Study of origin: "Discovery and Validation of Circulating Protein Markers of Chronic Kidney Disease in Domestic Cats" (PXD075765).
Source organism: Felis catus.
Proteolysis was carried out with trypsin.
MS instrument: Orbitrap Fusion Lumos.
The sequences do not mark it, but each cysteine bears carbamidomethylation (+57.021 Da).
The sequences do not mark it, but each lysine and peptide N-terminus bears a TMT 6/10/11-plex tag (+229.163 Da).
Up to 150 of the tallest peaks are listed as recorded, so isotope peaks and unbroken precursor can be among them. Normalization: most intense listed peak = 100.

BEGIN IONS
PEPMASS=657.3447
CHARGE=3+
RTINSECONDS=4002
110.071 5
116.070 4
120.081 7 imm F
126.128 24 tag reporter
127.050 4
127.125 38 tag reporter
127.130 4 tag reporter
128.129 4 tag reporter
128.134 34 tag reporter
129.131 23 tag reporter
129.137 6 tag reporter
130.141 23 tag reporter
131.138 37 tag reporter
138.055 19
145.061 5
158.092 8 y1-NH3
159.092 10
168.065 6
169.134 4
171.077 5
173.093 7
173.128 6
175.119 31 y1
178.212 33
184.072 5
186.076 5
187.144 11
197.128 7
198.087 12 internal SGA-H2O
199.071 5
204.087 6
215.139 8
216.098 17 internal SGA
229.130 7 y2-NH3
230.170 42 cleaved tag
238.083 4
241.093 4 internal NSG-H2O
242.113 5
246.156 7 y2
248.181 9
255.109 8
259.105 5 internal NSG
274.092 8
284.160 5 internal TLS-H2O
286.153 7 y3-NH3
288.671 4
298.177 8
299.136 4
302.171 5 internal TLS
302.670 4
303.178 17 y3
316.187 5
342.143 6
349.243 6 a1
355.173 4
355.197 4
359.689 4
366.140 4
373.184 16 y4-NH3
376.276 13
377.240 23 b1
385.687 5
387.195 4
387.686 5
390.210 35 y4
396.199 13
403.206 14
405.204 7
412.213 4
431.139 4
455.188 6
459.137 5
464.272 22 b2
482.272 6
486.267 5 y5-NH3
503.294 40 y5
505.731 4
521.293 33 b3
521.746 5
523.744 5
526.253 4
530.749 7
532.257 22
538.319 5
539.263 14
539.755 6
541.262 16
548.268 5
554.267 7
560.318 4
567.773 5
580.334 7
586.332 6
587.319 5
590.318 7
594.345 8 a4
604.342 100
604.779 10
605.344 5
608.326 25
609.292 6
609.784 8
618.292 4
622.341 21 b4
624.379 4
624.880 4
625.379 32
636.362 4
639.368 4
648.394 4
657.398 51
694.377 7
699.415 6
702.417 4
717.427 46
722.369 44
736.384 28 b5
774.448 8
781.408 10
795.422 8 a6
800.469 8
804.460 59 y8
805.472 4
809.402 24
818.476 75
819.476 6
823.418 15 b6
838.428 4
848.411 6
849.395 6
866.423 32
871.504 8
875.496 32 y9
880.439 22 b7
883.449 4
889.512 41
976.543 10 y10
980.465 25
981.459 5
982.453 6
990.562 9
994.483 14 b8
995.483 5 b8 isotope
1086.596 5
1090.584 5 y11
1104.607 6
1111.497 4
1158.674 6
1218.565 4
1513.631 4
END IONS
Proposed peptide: FSGTNSGNTATLSISGAR
Confidence: 99%
Modified residues: only the fixed ones
Chemical formula: C79[13C]4H137N24[15N]O30
Error: +2.8 ppm
Intensity explained: 40%
Backbone bonds with an ion: 15 of 17
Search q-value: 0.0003
Source protein: Ig lambda variable (A0A291NHB5)
Residues: 80-97
Taxon: Felis catus
Measured neutral mass: 1969.012 Da